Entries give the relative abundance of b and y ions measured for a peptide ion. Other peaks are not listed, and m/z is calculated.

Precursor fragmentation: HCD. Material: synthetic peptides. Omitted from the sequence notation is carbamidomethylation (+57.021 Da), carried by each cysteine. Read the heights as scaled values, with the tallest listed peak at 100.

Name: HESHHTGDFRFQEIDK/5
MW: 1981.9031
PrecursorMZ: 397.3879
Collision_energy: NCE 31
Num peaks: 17
147.1128 56 y1
210.0911 3 b5^3
243.7736 2 b6^3
262.1397 100 y2
267.1088 37 b2
314.6330 37 b5^2
354.1408 12 b3
365.1568 22 b6^2
375.2238 28 y3
393.6675 14 b7^2
402.1796 55 b10^3
451.1810 41 b8^2
491.1997 53 b4
493.8886 27 b12^3
504.2664 3 y4
536.9028 4 b13^3
628.2586 4 b5

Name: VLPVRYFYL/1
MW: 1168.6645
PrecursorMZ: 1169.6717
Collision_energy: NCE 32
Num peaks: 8
213.1598 12 b2
310.2125 26 b3
565.3820 100 b5
728.4454 28 b6
761.3981 19 y5
875.5138 30 b7
957.5193 68 y7
1038.5771 65 b8

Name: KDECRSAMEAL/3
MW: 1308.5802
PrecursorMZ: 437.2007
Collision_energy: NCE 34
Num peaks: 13
132.1019 100 y1
203.1390 15 y2
244.1292 10 b2
373.1718 4 b3
388.6714 2 b6^2
424.1900 27 b7^2
489.7102 33 b8^2
554.2315 42 b9^2
589.7501 17 b10^2
689.3035 1 b5
847.3727 5 b7
978.4131 4 b8
1107.4558 3 b9

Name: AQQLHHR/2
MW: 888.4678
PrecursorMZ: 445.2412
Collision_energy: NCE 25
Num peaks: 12
175.1190 52 y1
200.1030 51 b2
312.1779 58 y2
328.1616 37 b3
345.6934 27 y5^2
409.7226 20 y6^2
441.2456 13 b4
449.2368 59 y3
562.3209 54 y4
578.3045 22 b5
690.3794 100 y5
715.3634 22 b6

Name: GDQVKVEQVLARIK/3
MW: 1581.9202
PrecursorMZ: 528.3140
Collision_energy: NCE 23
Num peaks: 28
147.1128 10 y1
173.0557 21 b2
244.1712 3 y4^2
260.1969 3 y2
300.7132 46 y5^2
301.1143 26 b3
350.2474 20 y6^2
378.6980 4 b7^2
400.1827 11 b4
414.2767 18 y7^2
416.2980 7 y3
442.7273 45 b8^2
478.7980 7 y8^2
487.3351 77 y4
492.2614 39 b9^2
548.8035 7 b10^2
592.3797 46 y10^2
600.4191 100 y5
627.3461 6 b6
641.9139 47 y11^2
662.3726 5 b12^2
699.4875 25 y6
705.9432 28 y12^2
718.9146 12 b13^2
756.3887 15 b7
827.5461 3 y7
884.4472 34 b8
983.5156 17 b9

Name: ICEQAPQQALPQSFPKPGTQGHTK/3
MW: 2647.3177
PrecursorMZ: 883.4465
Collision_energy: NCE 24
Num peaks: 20
274.1220 24 b2
403.1646 12 b3
442.2408 2 y4
525.7881 2 y10^2
531.2231 14 b4
602.2603 37 b5
699.3130 2 b6
755.3940 26 y14^2
811.9361 6 y15^2
825.4213 8 y8
847.4547 8 y16^2
1024.0397 100 y19^2
1026.4673 4 b9
1050.5691 6 y10
1059.5582 25 y20^2
1123.5874 6 y21^2
1132.5601 2 b21^2
1139.5514 5 b10
1284.6696 2 y12
1509.7809 11 y14

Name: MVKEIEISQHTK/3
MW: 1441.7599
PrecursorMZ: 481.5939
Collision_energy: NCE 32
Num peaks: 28
147.1128 11 y1
193.1133 1 y3^2
231.1162 14 b2
244.6305 1 b4^2
248.1605 22 y2
300.6586 15 y5^2
357.2007 18 y6^2
359.2112 5 b3
365.6938 5 b6^2
385.2194 35 y3
421.7220 1 y7^2
422.2359 1 b7^2
465.7519 1 b8^2
488.2537 22 b4
513.2780 11 y4
542.7853 4 y9^2
600.3100 100 y5
606.8328 40 y10^2
648.8345 1 b11^2
656.3670 13 y11^2
713.3940 37 y6
730.3804 25 b6
842.4366 15 y7
843.4645 7 b7
930.4965 1 b8
955.5208 11 y8
1058.5551 1 b9
1084.5634 12 y9

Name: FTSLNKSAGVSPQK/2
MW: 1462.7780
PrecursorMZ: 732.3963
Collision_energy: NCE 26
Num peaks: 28
147.1128 14 y1
249.1234 19 b2
275.1714 6 y2
336.1554 7 b3
372.2242 92 y3
449.2395 3 b4
459.2562 72 y4
508.2802 6 y10^2
558.3246 6 y5
563.2824 12 b5
564.8222 21 y11^2
595.3142 2 b12^2
608.3383 100 y12^2
615.3461 24 y6
658.8621 38 y13^2
686.3832 24 y7
691.3774 13 b6
773.4152 78 y8
778.4094 12 b7
849.4465 8 b8
901.5101 37 y9
906.4680 2 b9
1005.5364 43 b10
1015.5531 51 y10
1092.5684 49 b11
1128.6372 10 y11
1215.6692 25 y12
1317.6797 11 b13